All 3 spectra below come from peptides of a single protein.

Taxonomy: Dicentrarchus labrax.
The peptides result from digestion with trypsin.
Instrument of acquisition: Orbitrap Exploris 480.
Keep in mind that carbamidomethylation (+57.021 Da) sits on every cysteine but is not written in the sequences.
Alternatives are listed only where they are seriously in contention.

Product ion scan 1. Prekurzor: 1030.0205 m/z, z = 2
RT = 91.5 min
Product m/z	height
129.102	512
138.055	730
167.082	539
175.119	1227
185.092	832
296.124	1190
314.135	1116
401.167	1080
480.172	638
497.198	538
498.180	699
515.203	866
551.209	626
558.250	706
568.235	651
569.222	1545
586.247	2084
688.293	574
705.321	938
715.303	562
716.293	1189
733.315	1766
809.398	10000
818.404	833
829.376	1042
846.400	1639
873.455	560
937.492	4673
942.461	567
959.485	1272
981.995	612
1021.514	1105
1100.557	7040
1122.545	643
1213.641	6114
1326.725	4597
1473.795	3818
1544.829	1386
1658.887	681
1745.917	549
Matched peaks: 175.119 = y(1), 809.398 = y(7), 937.492 = y(8), 1100.557 = y(9), 1213.641 = y(10), 1326.725 = y(11), 1473.795 = y(12), 1544.829 = y(13), 1658.887 = y(14), 1745.917 = y(15), 873.455 = y(15)++, 185.092 = b(2), 314.135 = b(3), 401.167 = b(4), 586.247 = b(6), 733.315 = b(7), 846.400 = b(8), 959.485 = b(9), 1122.545 = b(10), 167.082 = b(2)-H2O, 296.124 = b(3)-H2O, 497.198 = b(5)-H2O, 498.180 = b(5)-NH3, 568.235 = b(6)-H2O, 569.222 = b(6)-NH3, 715.303 = b(7)-H2O, 716.293 = b(7)-NH3, 829.376 = b(8)-NH3, 942.461 = b(9)-NH3, 558.250 = a(6), 705.321 = a(7), 818.404 = a(8), 1021.514 = precursor-NH3++
Best candidate: PSESNAFLLYKPSMGVYR - 99%

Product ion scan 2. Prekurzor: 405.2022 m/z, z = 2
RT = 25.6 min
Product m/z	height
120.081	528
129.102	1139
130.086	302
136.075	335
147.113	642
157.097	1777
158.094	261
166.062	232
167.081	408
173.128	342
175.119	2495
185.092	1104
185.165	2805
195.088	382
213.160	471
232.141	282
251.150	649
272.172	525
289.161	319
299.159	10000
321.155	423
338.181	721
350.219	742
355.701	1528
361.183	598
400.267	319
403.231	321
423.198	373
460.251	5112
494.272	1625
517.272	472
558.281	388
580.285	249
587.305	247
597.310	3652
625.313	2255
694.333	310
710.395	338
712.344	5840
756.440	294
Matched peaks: 175.119 = y(1), 338.181 = y(2), 494.272 = y(4), 625.313 = y(5), 712.344 = y(6), 185.092 = b(2), 158.094 = y(1)-NH3, 321.155 = y(2)-NH3, 694.333 = y(6)-H2O, 167.081 = b(2)-H2O, 157.097 = a(2), 136.075 = imm Y
Best candidate: PSMGVYR - 99%

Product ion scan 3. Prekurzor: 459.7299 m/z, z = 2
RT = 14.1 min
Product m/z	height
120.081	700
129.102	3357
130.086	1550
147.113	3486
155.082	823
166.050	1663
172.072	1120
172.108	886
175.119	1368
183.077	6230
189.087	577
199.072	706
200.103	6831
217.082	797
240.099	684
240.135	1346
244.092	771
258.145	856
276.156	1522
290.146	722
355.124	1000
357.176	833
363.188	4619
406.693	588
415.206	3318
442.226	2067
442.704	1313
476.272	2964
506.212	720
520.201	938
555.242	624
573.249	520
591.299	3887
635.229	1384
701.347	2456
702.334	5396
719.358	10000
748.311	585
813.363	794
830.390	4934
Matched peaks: 147.113 = y(1), 276.156 = y(2), 363.188 = y(3), 476.272 = y(4), 591.299 = y(5), 719.358 = y(6), 200.103 = b(2), 129.102 = y(1)-H2O, 130.086 = y(1)-NH3, 258.145 = y(2)-H2O, 701.347 = y(6)-H2O, 702.334 = y(6)-NH3, 830.390 = y(7)-NH3, 415.206 = y(7)-H2O++, 183.077 = b(2)-NH3, 172.108 = a(2), 189.087 = int SE-CO, 199.072 = int SE-H2O, 217.082 = int SE, 244.092 = int QD, 357.176 = int QDL
Best candidate: AQQDLSEK - 99%

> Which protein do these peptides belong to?
Pentraxin family member (LOC127373085, A0A8C4HUZ1).

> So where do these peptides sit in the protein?
AQQDLSEK (17-24), PSESNAFLLYKPSMGVYR (72-89), PSMGVYR (83-89).

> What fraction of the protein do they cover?
The protein has 228 residues and they cover 26 of them (11%).